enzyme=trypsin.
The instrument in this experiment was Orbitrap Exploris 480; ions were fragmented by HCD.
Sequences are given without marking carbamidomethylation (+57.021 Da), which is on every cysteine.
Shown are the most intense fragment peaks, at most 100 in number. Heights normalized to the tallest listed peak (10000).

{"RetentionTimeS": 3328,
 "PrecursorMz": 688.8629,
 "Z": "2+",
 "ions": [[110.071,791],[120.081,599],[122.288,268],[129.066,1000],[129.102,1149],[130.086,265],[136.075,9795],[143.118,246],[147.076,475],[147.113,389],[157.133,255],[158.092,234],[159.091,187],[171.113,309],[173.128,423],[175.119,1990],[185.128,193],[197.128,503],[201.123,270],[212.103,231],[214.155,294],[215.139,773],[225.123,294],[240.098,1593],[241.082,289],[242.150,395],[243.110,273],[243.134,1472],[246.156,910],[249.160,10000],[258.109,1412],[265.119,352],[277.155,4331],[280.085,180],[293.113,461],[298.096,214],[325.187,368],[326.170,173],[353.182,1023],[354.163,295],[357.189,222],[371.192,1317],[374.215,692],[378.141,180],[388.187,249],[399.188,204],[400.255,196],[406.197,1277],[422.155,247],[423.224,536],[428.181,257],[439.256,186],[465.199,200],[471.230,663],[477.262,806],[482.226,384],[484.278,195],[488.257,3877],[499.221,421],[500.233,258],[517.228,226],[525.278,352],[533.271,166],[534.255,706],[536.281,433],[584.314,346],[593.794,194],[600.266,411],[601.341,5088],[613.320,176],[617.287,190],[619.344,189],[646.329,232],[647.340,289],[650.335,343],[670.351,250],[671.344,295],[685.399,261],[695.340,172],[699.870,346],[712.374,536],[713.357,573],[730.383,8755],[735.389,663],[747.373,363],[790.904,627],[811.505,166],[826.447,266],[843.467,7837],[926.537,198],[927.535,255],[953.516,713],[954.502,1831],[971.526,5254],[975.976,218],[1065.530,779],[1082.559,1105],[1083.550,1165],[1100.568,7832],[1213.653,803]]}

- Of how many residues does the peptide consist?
  It contains 11 residues.

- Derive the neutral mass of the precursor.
  1375.711 Da [(m/z − 1.00728) × 2].

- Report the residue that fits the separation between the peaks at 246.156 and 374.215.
  The step is 128.059; glutamine (Q) has residue mass 128.059 and matches it.

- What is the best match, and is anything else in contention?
  YLEQLEINQAR [99%]

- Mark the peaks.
  136.075 = immonium Y | 158.092 = y1-NH3 | 175.119 = y1 | 214.155 = internal QL-CO | 215.139 = internal LE-CO | 225.123 = internal LE-H2O | 240.098 = internal EQ-H2O | 242.150 = internal QL | 243.110 = internal NQ | 243.134 = internal LE | 246.156 = y2 | 249.160 = a2 | 258.109 = internal EQ | 277.155 = b2 | 353.182 = internal LEQ-H2O | 357.189 = y3-NH3 | 371.192 = internal LEQ | 374.215 = y3 | 388.187 = b3-H2O | 406.197 = b3 | 471.230 = y4-NH3 | 477.262 = y8-H2O 2+ | 484.278 = internal LEQL | 488.257 = y4 | 500.233 = internal EQLE | 517.228 = b4-NH3 | 534.255 = b4 | 584.314 = y5-NH3 | 601.341 = y5 | 619.344 = a5 | 647.340 = b5 | 712.374 = y6-H2O | 713.357 = y6-NH3 | 730.383 = y6 | 826.447 = y7-NH3 | 843.467 = y7 | 953.516 = y8-H2O | 954.502 = y8-NH3 | 971.526 = y8 | 1082.559 = y9-H2O | 1083.550 = y9-NH3 | 1100.568 = y9 | 1213.653 = y10

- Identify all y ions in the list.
  y1, y2, y3, y4, y5, y6, y7, y8, y9 and y10.

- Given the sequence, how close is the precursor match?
  The mass error is +1.2 ppm, as the calculated m/z is 688.8621.

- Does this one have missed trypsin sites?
  None were missed.

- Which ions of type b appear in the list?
  b2, b3, b4 and b5.